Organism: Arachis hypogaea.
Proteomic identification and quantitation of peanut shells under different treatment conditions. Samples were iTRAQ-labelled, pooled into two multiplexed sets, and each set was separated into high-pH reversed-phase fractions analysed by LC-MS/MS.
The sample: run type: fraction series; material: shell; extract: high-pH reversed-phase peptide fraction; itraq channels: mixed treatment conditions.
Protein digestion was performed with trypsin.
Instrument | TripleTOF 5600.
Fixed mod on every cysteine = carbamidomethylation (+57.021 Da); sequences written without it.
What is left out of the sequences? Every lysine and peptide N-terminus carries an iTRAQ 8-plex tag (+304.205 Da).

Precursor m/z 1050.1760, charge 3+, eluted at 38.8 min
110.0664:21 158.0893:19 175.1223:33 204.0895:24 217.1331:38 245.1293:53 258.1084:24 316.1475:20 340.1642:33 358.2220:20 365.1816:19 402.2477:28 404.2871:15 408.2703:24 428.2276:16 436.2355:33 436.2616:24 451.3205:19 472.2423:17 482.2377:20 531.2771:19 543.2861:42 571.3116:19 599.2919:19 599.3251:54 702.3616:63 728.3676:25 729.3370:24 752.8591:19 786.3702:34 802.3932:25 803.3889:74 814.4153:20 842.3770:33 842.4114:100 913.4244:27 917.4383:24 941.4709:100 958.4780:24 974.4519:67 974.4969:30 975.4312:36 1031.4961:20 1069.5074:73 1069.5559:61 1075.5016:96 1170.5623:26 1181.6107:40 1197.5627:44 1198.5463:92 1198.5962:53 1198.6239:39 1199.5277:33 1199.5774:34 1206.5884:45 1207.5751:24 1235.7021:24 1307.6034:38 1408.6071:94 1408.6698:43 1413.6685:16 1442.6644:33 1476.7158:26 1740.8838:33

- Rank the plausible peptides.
  MYENVQEPFLNATTMTGNTGNEQVR (prob. 0.99)

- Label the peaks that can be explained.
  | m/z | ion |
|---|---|
| 158.0893 | y1-NH3 |
| 175.1223 | y1 |
| 402.2477 | y3 |
| 436.2616 | b1 |
| 571.3116 | a2 |
| 599.3251 | b2 |
| 702.3616 | y6 |
| 728.3676 | b3 |
| 786.3702 | y7-NH3 |
| 803.3889 | y7 |
| 814.4153 | a4 |
| 842.4114 | b4 |
| 917.4383 | y8 |
| 941.4709 | b5 |
| 974.4519 | y9 |
| 1031.4961 | y19-H2O(2+) |
| 1069.5559 | b6 |
| 1075.5016 | y10 |
| 1198.5962 | b7 |
| 1307.6034 | y12 |
| 1408.6698 | y13 |
| 1442.6644 | b9 |
| 1740.8838 | b12 |

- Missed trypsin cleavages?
  No, none.

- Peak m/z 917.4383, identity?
  The m/z 917.4383 peak is y8, meaning the last 8 residues (NTGNEQVR), charge 1+.

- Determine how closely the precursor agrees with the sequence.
  The calculated m/z is 1050.1709, so the error is +4.9 ppm.

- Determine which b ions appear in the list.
  b1, b2, b3, b4, b5, b6, b7, b9 and b12.